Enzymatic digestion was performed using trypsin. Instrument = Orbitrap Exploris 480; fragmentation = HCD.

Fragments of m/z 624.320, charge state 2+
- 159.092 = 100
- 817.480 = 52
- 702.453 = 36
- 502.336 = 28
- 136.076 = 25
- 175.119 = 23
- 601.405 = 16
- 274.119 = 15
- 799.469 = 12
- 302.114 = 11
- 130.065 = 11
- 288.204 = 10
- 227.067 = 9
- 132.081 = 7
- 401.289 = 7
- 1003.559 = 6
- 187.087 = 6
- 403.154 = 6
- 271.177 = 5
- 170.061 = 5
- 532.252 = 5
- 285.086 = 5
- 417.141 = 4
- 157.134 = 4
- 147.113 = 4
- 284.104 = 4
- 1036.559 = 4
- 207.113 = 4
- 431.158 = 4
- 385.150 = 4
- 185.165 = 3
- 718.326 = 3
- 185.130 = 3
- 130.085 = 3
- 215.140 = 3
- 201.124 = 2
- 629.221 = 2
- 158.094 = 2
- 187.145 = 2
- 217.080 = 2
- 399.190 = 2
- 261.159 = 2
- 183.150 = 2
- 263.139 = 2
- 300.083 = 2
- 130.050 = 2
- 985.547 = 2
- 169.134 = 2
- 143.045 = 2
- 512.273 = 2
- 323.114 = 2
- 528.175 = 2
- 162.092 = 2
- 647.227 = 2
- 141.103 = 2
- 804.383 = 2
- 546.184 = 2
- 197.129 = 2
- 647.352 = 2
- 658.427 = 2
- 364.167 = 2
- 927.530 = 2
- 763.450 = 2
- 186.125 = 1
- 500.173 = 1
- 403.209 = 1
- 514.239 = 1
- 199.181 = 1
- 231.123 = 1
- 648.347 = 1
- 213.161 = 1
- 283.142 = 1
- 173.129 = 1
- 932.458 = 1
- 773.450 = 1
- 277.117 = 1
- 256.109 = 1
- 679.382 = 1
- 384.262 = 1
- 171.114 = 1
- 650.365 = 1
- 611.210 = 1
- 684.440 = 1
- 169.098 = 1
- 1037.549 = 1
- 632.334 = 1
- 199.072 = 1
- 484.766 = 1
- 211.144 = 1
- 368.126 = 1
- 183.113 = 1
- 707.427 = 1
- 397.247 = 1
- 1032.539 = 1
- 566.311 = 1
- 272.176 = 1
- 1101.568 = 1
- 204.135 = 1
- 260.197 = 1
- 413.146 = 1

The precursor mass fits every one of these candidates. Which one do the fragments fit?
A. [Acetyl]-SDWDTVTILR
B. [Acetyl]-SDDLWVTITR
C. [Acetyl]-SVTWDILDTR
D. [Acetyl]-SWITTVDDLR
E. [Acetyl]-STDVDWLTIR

A, i.e. [Acetyl]-SDWDTVTILR. Matched b and y ions per candidate: 12 for A, 3 for B, 2 for C, 3 for D and 4 for E.

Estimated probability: 99%
What each peak is:
y1+: 175.12
y2+: 288.20
y3+: 401.29
y4+: 502.34
y5+: 601.41
y6+: 702.45
y7+: 817.48
y8+: 1003.56
b1+: 130.05
b3+: 431.16
b4+: 546.18
b5+: 647.23
y1-NH3+: 158.09
y2-NH3+: 271.18
y3-NH3+: 384.26
y6-H2O+: 684.44
y7-H2O+: 799.47
y8-H2O+: 985.55
y9-NH3+: 1101.57
b2-H2O+: 227.07
b3-H2O+: 413.15
b4-H2O+: 528.18
b5-H2O+: 629.22
a2+: 217.08
int TV-CO: 173.13
int TV-H2O: 183.11
int TI-CO: 187.15
int TI-H2O: 197.13
int TV: 201.12
int TI: 215.14
int DW-CO: 274.12
int DW: 302.11
int DWD: 417.14
immonium W: 159.09